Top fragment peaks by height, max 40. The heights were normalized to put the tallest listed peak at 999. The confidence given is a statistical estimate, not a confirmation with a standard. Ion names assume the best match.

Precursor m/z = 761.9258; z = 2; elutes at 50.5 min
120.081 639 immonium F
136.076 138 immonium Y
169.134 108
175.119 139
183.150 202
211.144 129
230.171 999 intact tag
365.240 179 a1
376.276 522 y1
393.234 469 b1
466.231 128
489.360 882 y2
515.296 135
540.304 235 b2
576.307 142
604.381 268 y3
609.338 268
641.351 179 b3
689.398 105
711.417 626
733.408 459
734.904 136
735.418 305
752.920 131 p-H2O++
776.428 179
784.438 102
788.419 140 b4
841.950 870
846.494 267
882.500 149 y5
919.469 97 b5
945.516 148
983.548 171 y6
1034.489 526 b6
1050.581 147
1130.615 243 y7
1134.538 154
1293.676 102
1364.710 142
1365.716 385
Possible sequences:
1. [+229.1629]-YFTFMDLK[+229.1629] (confidence 0.99)
Modifications: a TMT 6/10/11-plex tag on the N-terminus and a TMT 6/10/11-plex tag on K8
Error: +4.2 ppm
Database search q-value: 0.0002
Neutral mass: 1521.837 Da
Residues whose order the peaks leave open: none
Further peaks fit a co-eluting peptide: [+229.1629]-VFQEIFGVDDQSLSQVSR [z=3] - 175.119 -> y1, 576.307 -> y5, 689.398 -> y6, 733.408 -> b4, 776.428 -> y7, 846.494 -> b5, 1050.581 -> b7, 1134.538 -> y10

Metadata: Sample organism: Rattus norvegicus. The peptides come from proteins digested with trypsin. The fragmentation method was HCD, and the measurements were made on Q Exactive HF.